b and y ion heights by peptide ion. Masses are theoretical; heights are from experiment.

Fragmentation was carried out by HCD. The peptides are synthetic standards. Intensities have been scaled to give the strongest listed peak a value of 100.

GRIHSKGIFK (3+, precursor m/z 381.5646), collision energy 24
147.113 43 y1
214.130 3 b2
232.640 30 b4++
276.156 15 b5++
294.181 22 y2
296.694 9 y5++
327.214 6 b3
340.204 71 b6++
340.211 71 y6++
368.714 19 b7++
408.740 5 y7++
425.256 41 b8++
464.273 100 b4
464.287 100 y4
465.282 23 y8++
498.791 93 b9++
551.305 13 b5
592.382 16 y5
679.400 28 b6
679.414 28 y6
736.421 7 b7

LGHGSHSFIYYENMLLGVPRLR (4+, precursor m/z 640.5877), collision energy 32
171.113 9 b2
175.119 18 y1
271.182 2 y4++
288.203 2 y2
295.146 12 b6++
308.172 6 b3
338.662 37 b7++
349.227 5 y6++
405.769 8 y7++
412.196 54 b8++
462.311 12 y8++
468.738 30 b9++
527.831 9 y9++
541.357 9 y4
550.270 13 b10++
584.853 42 y10++
589.284 10 b6
631.801 7 b11++
649.374 70 y11++
676.316 12 b7
697.447 6 y6
730.906 96 y12++
751.393 7 y19+++
753.344 3 b13++
797.079 3 y20+++
812.437 100 y13++
816.086 6 y21+++
823.385 18 b8
868.979 33 y14++
936.469 12 b9
942.514 11 y15++
986.030 4 y16++
1099.532 6 b10

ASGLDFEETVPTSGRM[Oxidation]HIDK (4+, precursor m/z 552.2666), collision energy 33
147.113 9 y1
159.076 6 b2
216.098 2 b3
262.140 12 y2
329.182 2 b4
375.224 4 y3
386.529 15 y10+++
444.209 6 b5
480.240 5 y8++
530.764 9 y9++
579.290 100 y10++
591.277 5 b6
628.824 8 y11++
679.348 9 y12++
720.320 5 b7
743.870 9 y13++
808.391 3 y14++
849.362 4 b8
881.925 1 y15++
950.410 3 b9
959.473 3 y8
1060.520 2 y9
1157.573 4 y10

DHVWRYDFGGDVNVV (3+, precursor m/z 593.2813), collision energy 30
118.086 16 y1
217.155 11 y2
253.093 22 b2
352.162 15 b3
486.720 3 b7++
560.254 2 b8++
588.765 3 b9++
617.275 6 b10++
674.789 100 b11++
694.342 3 b5
724.323 30 b12++
781.345 41 b13++
830.879 3 b14++
972.432 3 b7
1119.501 2 b8
1348.571 7 b11

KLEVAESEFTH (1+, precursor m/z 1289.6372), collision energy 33
156.077 100 y1
242.186 14 b2
257.124 68 y2
371.229 35 b3
404.193 44 y3
470.297 41 b4
533.235 22 y4
541.334 45 b5
620.267 90 y5
670.377 66 b6
749.310 45 y6
757.409 46 b7
820.347 65 y7
886.452 85 b8
919.416 31 y8
1033.520 74 b9
1048.458 18 y9
1134.568 56 b10
1161.542 9 y10

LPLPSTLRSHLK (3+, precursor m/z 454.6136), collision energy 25
147.113 3 y1
211.144 18 b2
260.197 1 y2
324.228 2 b3
427.764 1 y7++
471.280 1 y8++
484.288 1 y4
508.313 1 b5
519.806 100 y9++
551.822 3 b10++
576.348 33 y10++
608.364 1 b11++
624.875 54 y11++
640.389 1 y5
753.473 1 y6
854.521 1 y7
941.553 1 y8
1038.605 5 y9
1102.637 1 b10

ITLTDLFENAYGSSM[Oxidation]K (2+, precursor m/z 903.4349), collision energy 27
147.113 4 y1
215.139 48 b2
294.148 8 y2
328.223 7 b3
381.180 20 y3
429.271 18 b4
468.212 16 y4
525.234 59 y5
544.298 40 b5
575.248 1 y10++
631.790 1 y11++
657.382 15 b6
688.297 39 y6
689.303 9 y12++
739.827 5 y13++
759.334 21 y7
796.369 12 y14++
804.450 7 b7
846.893 3 y15++
873.377 47 y8
933.493 5 b8
1002.420 70 y9
1047.536 3 b9
1118.573 10 b10
1149.488 100 y10
1262.572 34 y11
1281.636 3 b11
1338.658 2 b12
1377.599 44 y12
1425.690 1 b13
1478.647 42 y13
1591.731 17 y14
1692.779 3 y15